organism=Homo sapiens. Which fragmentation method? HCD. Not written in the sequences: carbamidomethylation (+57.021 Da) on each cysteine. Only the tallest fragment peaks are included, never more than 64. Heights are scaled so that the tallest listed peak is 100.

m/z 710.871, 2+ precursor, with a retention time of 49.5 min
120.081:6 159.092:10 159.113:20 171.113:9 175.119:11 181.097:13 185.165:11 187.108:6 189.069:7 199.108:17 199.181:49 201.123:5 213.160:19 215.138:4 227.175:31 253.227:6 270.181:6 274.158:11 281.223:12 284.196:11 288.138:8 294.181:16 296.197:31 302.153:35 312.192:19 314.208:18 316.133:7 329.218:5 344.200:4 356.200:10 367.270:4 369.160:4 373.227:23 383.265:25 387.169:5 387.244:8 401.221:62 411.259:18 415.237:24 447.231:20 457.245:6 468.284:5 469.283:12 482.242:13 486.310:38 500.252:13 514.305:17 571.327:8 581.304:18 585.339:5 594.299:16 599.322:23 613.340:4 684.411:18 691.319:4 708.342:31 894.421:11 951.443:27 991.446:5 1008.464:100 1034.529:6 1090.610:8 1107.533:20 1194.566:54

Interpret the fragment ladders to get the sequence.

Precursor: m/z 710.871; charge: 2+; neutral mass: 1419.727 Da.

y series, reading in from the C-terminus, initial value water plus a proton (19.018):
y1 175.119: +156.101 = R
y(n) 447.231: +272.112 = residues not identified by this step
y(n) 594.299: +147.068 = F
y(n) 708.342: +114.043 = N
y(n) 894.421: +186.079 = W
y(n) 951.443: +57.022 = G
y(n) 1008.464: +57.021 = G
y(n) 1107.533: +99.069 = V
y(n) 1194.566: +87.033 = S
From the final y ion to the whole peptide (MH+): 226.17 = tentatively L/I + L/I

The b ions, taken from the N-terminus, build up from a proton (1.007):
b2 227.175: +226.168 = tentatively L/I + L/I
b3 314.208: +87.033 = S

These steps get as far as [gap 226.168]SVGGWNF[gap 272.112]R, leaving the gaps open.

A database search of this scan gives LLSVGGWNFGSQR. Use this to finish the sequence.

LL accounts for the 226.168 gap (calc. 226.168).
GSQ accounts for the 272.112 gap (calc. 272.112).
The peptide's calculated mass is 1419.726 Da.

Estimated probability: 99%
Fragment annotation: immonium F (120.08) | immonium W (159.09) | int SV-CO (159.11) | y1 (175.12) | int SV (187.11) | a2 (199.18) | int LS (201.12) | b2 (227.18) | b3-H2O (296.20) | b3 (314.21) | y4 (447.23) | y5 (594.30) | y6-NH3 (691.32) | y6 (708.34) | y7 (894.42) | y8 (951.44) | y9-NH3 (991.45) | y9 (1008.46) | y10 (1107.53) | y11 (1194.57)